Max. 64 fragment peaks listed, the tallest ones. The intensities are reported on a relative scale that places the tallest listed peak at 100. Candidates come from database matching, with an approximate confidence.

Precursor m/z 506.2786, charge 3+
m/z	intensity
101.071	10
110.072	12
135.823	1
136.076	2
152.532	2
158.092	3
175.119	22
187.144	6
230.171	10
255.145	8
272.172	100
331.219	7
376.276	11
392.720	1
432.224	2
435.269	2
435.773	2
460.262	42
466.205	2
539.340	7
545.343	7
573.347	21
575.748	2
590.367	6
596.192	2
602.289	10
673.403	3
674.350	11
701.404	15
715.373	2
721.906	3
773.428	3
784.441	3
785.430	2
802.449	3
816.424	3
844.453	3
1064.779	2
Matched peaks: y1+ 175.119, y2+ 272.172, y5+ 602.289, y6+ 715.373, y7+ 816.424, b1+ 331.219, b2+ 460.262, b3+ 573.347, b4+ 701.404, b5+ 802.449, y1-NH3+ 158.092, y2-NH3+ 255.145, b5-H2O+ 784.441, b5-NH3+ 785.430, a3+ 545.343, imm(Q) 101.071, intact tag 230.171
Best candidate: [+229.1629]-TELQTITNDPR (99%)
Modified residues: a TMT 6/10/11-plex tag on the N-terminus | Molecular formula: C61[13C]4H110N17[15N]O23 | Monoisotopic mass: 1515.8096 Da | Error: +2.9 ppm | Share of listed intensity explained: 77% | Protein match: Collagen alpha-3(VI) chain (COL6A3, P12111) | Residues: 1581-1591 | Protein's organism: Homo sapiens

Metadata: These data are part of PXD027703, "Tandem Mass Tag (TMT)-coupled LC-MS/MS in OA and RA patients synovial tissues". The sample analysed here came from Homo sapiens. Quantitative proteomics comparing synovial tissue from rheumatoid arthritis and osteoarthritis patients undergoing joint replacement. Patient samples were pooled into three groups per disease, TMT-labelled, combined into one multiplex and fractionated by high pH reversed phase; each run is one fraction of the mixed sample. Conditions of this sample: run type: fraction series; material: synovial tissue; mixed groups: rheumatoid arthritis pools and osteoarthritis pools; extract: high pH reversed-phase peptide fraction. Protease: trypsin. The measurements used Q Exactive as the mass spectrometer and HCD for fragmentation.